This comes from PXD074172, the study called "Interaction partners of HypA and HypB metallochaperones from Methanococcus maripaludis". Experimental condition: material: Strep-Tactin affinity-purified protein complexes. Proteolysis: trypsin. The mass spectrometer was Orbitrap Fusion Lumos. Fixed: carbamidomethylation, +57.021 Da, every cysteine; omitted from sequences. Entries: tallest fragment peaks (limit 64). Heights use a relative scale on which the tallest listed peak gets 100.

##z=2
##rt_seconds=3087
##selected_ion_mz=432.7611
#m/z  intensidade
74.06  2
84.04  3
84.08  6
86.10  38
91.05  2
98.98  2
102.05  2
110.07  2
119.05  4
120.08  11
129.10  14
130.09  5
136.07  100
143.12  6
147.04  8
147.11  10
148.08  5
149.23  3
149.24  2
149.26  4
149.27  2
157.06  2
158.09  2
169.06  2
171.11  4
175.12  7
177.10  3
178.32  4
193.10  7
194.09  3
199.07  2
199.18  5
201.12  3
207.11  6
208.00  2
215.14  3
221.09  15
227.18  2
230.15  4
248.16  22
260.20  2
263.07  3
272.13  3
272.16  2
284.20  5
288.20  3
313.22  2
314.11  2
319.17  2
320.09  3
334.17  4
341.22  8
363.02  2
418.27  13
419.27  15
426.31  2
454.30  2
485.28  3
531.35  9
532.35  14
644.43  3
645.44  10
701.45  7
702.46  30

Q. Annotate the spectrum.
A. 74.06 is immonium T; 84.08 is immonium K-NH3; 86.10 is immonium L/I; 129.10 is y1-H2O; 130.09 is y1-NH3; 136.07 is immonium Y; 143.12 is int GL-CO; 147.11 is y1; 171.11 is int GL; 193.10 is a2; 199.18 is int LI-CO; 201.12 is y4-NH3^2+; 215.14 is int IT; 221.09 is b2; 227.18 is int LI; 230.15 is y2-H2O; 248.16 is y2; 272.16 is int GIT; 284.20 is int GLI; 334.17 is b3; 341.22 is int GLIG; 418.27 is y4; 531.35 is y5; 644.43 is y6; 701.45 is y7

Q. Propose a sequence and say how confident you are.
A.
#1 YGLIGITK [fairly confident, 85%]
#2 YGLLGITK [doubtful, 15%]
I/L variants: identical fragment masses.

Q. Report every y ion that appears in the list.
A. y1, y2, y4, y5, y6 and y7.